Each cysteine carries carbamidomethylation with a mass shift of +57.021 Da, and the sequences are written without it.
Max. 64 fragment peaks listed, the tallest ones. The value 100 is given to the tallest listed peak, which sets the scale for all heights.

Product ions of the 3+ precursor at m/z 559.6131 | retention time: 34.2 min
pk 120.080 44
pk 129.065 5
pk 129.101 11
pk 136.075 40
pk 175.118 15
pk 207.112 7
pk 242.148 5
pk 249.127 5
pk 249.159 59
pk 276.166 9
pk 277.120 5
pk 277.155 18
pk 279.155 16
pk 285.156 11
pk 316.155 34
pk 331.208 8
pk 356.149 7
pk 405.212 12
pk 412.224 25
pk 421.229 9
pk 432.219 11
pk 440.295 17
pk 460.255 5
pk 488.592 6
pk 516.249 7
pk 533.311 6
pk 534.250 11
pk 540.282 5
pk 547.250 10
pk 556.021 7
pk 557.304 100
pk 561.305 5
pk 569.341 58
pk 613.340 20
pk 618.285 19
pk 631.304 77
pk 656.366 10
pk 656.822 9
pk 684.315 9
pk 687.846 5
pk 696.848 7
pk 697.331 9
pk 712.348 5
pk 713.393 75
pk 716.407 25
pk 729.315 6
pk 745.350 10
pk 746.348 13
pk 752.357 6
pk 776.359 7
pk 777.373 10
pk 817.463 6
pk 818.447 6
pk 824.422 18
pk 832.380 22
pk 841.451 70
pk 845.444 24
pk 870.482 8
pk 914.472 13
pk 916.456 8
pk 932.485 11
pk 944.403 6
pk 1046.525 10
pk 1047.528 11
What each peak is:
120.08,immonium F
175.12,y1
276.17,y2
316.16,y5++
405.21,y3
440.30,b4
534.25,y4
569.34,b5
631.30,y5
716.41,b6
745.35,y6
752.36,y13-NH3++
832.38,y7
845.44,b7
914.47,b8-H2O
932.49,b8
944.40,y8-NH3
1046.53,b9
1047.53,b9 isotope
Ranking:
* RALVEFESNPEETR (0.99)
Mods: none | Mass error: +0.5 ppm | Explained intensity: 37% | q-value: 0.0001 | Protein: Coiled-coil domain-containing protein 86 (CCDC86, Q9H6F5) | Protein's organism: Homo sapiens | Residues the ladder does not order: R1-V4
Further peaks fit a co-eluting peptide: YLQGVPEGVR, 2+, precursor 559.30. Ions: b2 277.16, y3 331.21, y5 557.30, b5 561.31, y7 713.39, y8 841.45

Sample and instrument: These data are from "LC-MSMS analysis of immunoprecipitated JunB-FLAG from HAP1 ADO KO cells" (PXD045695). The sample originates from Homo sapiens. Conditions of this sample: strain: HAP1; material: cells; genotype: ADO knockout, transfected with JUNB-FLAG plasmid; health: chronic myelogenous leukemia derived cell line; treatment: non-targeting control siRNA; dose: 25 nM siRNA; medium: IMDM; extract: JUNB-FLAG immunoprecipitation (Flag-Trap), Arg-C digest. MS instrument: Orbitrap Eclipse | fragmentation: HCD.